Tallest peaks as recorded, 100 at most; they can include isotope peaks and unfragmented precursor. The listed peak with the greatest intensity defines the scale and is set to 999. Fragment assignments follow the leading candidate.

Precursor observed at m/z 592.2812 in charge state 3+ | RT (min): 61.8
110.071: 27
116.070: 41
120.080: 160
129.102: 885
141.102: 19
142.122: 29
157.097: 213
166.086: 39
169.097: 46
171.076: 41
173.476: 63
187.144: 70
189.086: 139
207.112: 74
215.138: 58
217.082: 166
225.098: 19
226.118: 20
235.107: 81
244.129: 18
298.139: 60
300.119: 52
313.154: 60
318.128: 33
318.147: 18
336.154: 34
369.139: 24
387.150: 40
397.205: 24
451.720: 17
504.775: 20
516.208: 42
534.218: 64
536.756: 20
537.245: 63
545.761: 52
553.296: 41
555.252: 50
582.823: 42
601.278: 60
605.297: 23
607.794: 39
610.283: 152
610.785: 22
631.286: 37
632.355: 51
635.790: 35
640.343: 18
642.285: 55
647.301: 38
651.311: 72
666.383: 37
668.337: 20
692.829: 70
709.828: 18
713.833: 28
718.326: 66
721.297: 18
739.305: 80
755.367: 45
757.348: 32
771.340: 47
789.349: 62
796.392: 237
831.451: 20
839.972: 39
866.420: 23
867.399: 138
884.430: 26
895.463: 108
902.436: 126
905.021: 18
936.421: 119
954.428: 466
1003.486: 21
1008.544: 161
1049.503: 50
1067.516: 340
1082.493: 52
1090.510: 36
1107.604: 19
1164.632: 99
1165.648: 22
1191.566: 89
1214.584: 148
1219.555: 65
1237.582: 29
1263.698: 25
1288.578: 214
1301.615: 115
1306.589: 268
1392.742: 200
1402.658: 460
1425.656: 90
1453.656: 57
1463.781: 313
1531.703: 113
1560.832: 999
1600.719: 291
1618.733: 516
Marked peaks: imm. H 110.071; imm. F 120.080; a2 129.102; b2 157.097; y1 166.086; int. TS-H2O 171.076; int. TS 189.086; int. SF-CO 207.112; int. SE 217.082; int. HS 225.098; b3-H2O 226.118; int. SF 235.107; b3 244.129; int. SET-H2O 300.119; y2 313.154; int. SET 318.128; int. TSF-H2O 318.147; int. TSF 336.154; y4 537.245; y10++ 607.794; y11++ 651.311; y12-H2O++ 692.829; y6-H2O 721.297; y6 739.305; y13-H2O++ 757.348; y7 867.399; y8-H2O 936.421; y8 954.428; y9-H2O 1049.503; y9 1067.516; y10 1214.584; y11 1301.615; y12 1402.658; y13 1531.703; y14-H2O 1600.719; y14 1618.733
Candidate peptides:
- GVSETSFLSKSDHSFF	near certain
Matched intensity: 51%; Cleavages seen: 12 of 15; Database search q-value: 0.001; Observed mass: 1773.822 Da

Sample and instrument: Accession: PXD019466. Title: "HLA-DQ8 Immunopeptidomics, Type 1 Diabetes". Sample organism: Homo sapiens. Conditions of this sample: material: B lymphoblastoid cells (EBV-transformed), HLA-DQ8 immunopurified peptides; extract: anti-HLA-DQ immunoaffinity, acid elution. No protease was added before measurement. The mass spectrometer used for acquisition was Orbitrap Fusion.